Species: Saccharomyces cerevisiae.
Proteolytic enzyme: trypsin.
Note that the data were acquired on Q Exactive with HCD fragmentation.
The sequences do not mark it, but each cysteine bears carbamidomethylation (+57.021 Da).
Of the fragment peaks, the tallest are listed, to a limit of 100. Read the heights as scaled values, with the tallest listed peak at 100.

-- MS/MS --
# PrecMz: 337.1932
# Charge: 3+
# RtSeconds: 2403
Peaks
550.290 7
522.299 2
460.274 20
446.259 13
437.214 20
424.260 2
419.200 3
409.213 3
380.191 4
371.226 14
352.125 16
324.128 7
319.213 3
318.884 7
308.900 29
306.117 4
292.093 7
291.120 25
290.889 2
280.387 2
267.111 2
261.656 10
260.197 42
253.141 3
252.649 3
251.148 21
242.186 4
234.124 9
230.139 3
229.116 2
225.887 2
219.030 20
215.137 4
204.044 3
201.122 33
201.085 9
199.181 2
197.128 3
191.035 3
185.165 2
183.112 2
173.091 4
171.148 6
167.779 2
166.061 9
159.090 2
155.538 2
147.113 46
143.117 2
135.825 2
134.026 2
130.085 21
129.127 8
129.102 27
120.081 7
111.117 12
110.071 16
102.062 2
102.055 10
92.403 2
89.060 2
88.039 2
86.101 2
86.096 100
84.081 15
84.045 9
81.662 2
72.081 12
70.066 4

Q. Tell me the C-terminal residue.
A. Lysine, symbol K.

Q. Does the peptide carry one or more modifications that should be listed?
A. Nope.

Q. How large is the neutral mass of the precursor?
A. The calculation (m/z − 1.00728) × 3 returns 1008.558 Da.

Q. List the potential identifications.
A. IHEGLAEIK, 0.99

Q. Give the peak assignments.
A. 84.045 imm E-H2O | 84.081 imm K-NH3 | 86.096 imm L/I | 102.055 imm E | 110.071 imm H | 129.102 y1-H2O | 130.085 y1-NH3 | 147.113 y1 | 173.091 internal-AE-CO | 201.085 internal-AE | 242.186 y2-H2O | 251.148 b2 | 260.197 y2 | 306.117 internal-HEG-H2O | 324.128 internal-HEG | 371.226 y3-H2O | 380.191 b3 | 419.200 b4-H2O | 437.214 b4 | 460.274 y4 | 522.299 a5 | 550.290 b5

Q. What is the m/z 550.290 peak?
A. The identity of the m/z 550.290 peak is b5: the first 5 residues (IHEGL), charge 1+.

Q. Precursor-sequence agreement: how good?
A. Since the calculated m/z is 337.1941, the error works out to -2.6 ppm.

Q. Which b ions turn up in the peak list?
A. b2, b3, b4 and b5.